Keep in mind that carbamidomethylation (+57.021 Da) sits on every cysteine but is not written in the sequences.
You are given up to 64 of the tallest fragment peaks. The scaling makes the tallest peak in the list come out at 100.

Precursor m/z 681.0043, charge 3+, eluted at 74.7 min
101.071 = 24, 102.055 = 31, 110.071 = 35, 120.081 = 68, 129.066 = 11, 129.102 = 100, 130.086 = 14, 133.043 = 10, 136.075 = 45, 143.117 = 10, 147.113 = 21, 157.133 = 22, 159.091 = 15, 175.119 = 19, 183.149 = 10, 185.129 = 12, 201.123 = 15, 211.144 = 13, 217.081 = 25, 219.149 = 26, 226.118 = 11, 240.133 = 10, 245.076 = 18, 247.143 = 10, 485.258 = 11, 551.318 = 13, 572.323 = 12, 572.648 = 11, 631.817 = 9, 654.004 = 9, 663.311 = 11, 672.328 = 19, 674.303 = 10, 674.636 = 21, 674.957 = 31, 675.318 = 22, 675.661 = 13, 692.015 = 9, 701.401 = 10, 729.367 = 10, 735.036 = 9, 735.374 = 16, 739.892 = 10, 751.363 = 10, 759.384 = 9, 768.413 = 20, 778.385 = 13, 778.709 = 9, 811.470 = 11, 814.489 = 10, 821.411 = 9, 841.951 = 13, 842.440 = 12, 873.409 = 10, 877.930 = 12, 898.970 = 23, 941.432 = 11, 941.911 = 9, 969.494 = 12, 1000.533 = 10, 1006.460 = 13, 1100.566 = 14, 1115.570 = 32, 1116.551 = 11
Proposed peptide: DENFGHLKSSDFLAYGIK
Confidence: fairly high, 90%
Modified residues: none; Formula: C93H137N23O29; Error: -2.0 ppm; Intensity explained: 41%; Backbone bonds with an ion: 7 of 17; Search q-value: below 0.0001; Observed mass: 2039.991 Da
Fragment ions: immonium E = 102.055, immonium H = 110.071, immonium F = 120.081, y1-H2O = 129.102, y1-NH3 = 130.086, immonium Y = 136.075, y1 = 147.113, a2 = 217.081, b2 = 245.076, y5 = 551.318, y14++ = 768.413, y7 = 811.470, y15++ = 841.951, y16++ = 898.970, y10 = 1100.566

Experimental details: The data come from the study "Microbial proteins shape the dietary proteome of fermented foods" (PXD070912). Proteins were cut into peptides with trypsin. These are HCD spectra acquired on Orbitrap Exploris 480.